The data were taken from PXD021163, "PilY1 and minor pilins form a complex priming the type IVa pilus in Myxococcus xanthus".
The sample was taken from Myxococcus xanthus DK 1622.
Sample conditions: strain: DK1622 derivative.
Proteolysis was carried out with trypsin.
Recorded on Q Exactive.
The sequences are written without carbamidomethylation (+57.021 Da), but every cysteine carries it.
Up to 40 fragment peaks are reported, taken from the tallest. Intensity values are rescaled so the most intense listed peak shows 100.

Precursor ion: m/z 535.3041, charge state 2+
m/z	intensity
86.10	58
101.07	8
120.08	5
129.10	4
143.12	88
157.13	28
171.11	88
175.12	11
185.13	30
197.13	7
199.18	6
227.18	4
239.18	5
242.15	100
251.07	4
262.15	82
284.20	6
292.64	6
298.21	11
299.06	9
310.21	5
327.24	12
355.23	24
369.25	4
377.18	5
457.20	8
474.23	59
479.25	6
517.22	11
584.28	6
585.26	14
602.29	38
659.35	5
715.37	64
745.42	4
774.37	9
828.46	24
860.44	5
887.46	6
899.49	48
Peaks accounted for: imm L/I = 86.10, imm Q = 101.07, a2 = 143.12, internal AL-CO = 157.13, b2 = 171.11, y1 = 175.12, internal AL = 185.13, internal LL-CO = 199.18, internal LL = 227.18, b3 = 242.15, y2 = 262.15, internal VAL = 284.20, y5-H2O++ = 292.64, internal ALL = 298.21, a4 = 327.24, b4 = 355.23, y3 = 377.18, y4-NH3 = 457.20, y4 = 474.23, y5-H2O = 584.28, y5-NH3 = 585.26, y5 = 602.29, y6 = 715.37, y7 = 828.46, y8 = 899.49
Sequences that fit:
1. AVALLQPDSR: 99%
Mods: none
Molecular formula: C46H80N14O15
Share of listed intensity explained: 90%
Bond coverage: 8 of 9
Protein: Protease DO family protein (MXAN_0934, Q1DDS8)
Location: 365-374